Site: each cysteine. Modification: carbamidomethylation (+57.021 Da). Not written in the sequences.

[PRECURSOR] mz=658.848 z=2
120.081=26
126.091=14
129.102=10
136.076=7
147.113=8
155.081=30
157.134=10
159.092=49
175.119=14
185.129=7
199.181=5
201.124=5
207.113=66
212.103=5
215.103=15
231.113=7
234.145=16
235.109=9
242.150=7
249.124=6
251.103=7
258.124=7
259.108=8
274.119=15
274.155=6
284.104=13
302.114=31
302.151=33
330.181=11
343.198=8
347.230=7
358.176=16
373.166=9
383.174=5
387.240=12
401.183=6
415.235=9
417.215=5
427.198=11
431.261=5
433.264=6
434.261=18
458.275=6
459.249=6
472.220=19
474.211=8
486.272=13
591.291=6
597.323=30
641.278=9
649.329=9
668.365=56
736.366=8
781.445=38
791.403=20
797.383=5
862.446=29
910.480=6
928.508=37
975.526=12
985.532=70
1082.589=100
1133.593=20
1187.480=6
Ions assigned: Imm-F (120.08) | y1-H2O+ (129.10) | Imm-Y (136.08) | y1+ (147.11) | PG internal (155.08) | LA-CO internal (157.13) | LA internal (185.13) | SL internal (201.12) | a2+ (207.11) | y2+ (234.15) | b2+ (235.11) | YS internal (251.10) | FPG internal (302.15) | y3+ (347.23) | PGFL internal (415.24) | y4+ (434.26) | PGFLA internal (486.27) | y5+ (597.32) | b6+ (649.33) | y6+ (668.37) | y7+ (781.45) | y8+ (928.51) | y9+ (985.53) | y10+ (1082.59)
Sequence: SFPGFLAYSLSK (very strong)
Modified residues: none
Elemental formula: C64H93N13O17
Theoretical neutral mass: 1315.6812 Da
Backbone bonds with an ion: 10 of 11
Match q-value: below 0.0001
Stretches of unproven order: S1-F2

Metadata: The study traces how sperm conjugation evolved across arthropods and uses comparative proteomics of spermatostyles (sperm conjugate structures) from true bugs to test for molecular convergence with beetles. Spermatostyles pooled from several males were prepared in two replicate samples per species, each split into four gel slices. Experimental condition: organism: Cuerna striata; material: spermatostyles (pooled from several males); extract: SDS-PAGE gel slice, in-gel tryptic digest; fraction: gel slice 3. Proteins were proteolysed with trypsin. The measurements were made on Orbitrap Fusion Lumos.